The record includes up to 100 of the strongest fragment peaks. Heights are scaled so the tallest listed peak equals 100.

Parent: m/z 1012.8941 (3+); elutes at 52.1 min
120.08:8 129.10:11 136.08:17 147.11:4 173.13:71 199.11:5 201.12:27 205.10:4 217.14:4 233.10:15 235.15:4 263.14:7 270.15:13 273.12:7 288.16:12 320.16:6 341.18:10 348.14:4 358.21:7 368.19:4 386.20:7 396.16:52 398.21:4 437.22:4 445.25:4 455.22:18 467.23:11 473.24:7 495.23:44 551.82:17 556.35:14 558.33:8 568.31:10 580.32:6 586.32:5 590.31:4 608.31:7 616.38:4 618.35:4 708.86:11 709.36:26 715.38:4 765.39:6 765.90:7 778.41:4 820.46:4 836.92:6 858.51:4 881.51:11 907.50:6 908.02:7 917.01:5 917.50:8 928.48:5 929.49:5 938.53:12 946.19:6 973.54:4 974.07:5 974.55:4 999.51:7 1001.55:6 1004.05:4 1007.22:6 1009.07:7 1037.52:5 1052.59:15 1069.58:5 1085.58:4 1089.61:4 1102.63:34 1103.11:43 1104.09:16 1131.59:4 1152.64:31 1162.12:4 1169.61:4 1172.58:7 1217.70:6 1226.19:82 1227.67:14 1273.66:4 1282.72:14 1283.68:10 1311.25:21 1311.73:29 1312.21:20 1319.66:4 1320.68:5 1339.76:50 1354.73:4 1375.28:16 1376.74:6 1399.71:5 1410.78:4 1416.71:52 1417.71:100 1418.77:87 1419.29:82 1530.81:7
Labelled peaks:
y_1 147.11
y_5 616.38
y_7 858.51
y_9 1102.63
y_9++ 551.82
y_15++ 917.01
y_16++ 973.54
y_17++ 1009.07
y_18++ 1052.59
y_19++ 1103.11
y_20++ 1152.64
y_21++ 1226.19
y_22++ 1282.72
y_23++ 1311.25
y_24++ 1339.76
y_25++ 1375.28
y_26++ 1418.77
y_26+++ 946.19
b_2 201.12
b_3 288.16
b_6 473.24
b_7 586.32
y_1-H2O 129.10
y_11-H2O 1311.73
y_15-H2O++ 908.02
b_3-H2O 270.15
b_4-H2O 341.18
b_5-H2O 398.21
b_6-H2O 455.22
b_7-H2O 568.31
b_8-H2O 715.38
a_2 173.13
a_7 558.33
precursor-NH3+++ 1007.22
internal-SAGG 273.12
internal-IPF 358.21
imm(F) 120.08
y_15++ iso1 917.50
ID: SISAGGIFVTSAIAREFNIPFLEAERLK (confidence 0.99)
Calculated mass: 3035.6444 Da | Mass error: +5.3 ppm | Share of listed intensity explained: 49% | From protein: Cell division protein FtsA (Amuc_1101, B2UR42) | Species: Akkermansia muciniphila | Measured neutral mass: 3035.660 Da

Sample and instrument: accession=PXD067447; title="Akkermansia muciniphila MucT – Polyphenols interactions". The biological source of the sample is Akkermansia muciniphila ATCC BAA-835. The protease here was trypsin. Peptides were fragmented with HCD and the spectra were recorded on Orbitrap Exploris 480.